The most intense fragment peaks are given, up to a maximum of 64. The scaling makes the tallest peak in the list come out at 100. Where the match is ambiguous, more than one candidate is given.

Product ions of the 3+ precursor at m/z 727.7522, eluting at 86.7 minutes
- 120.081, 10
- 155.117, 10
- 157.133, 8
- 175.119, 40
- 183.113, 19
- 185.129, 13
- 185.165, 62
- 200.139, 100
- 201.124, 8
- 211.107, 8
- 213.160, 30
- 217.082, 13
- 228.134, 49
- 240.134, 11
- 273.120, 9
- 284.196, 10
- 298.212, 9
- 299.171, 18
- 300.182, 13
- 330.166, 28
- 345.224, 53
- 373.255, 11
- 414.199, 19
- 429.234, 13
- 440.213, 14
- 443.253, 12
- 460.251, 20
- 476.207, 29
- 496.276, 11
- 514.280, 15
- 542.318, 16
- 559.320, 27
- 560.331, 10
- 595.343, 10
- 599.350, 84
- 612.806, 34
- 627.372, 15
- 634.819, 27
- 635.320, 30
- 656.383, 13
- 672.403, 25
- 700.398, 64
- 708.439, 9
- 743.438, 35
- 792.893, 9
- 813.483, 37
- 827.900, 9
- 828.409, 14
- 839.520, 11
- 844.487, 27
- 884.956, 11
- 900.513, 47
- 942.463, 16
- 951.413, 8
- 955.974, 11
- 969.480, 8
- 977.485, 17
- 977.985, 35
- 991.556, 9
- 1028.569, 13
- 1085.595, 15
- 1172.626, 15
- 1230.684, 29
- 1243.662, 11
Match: VISELIAIVASGQSLTPEVVR
How sure: 99%
Mods: none | Elemental formula: C97H169N25O31 | Explained intensity: 38% | Backbone bonds with an ion: 14 of 20 | Order not fixed by the main ion series: V1-I2, S3-E4, I6-I8, P17-E18
Identified fragments: y1 175.119 | y3 373.255 | y5 599.350 | y6 700.398 | y7 813.483 | y8 900.513 | y9 1028.569 | y10 1085.595 | y11 1172.626 | y12 1243.662 | b2 213.160 | b4 429.234 | b5 542.318 | b8 839.520 | a2 185.165 | SGQ internal 273.120 | AIV internal 284.196 | LIA internal 298.212 | ISE internal 330.166 | ISEL internal 443.253

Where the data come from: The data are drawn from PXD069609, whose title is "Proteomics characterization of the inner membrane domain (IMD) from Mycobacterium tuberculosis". The sample was obtained from Mycobacterium tuberculosis TBR27. Recorded for this sample: material: inner membrane domain fraction; medium: Middlebrook 7H9 with OADC. The enzyme used for digestion was trypsin. Source instrument: Q Exactive.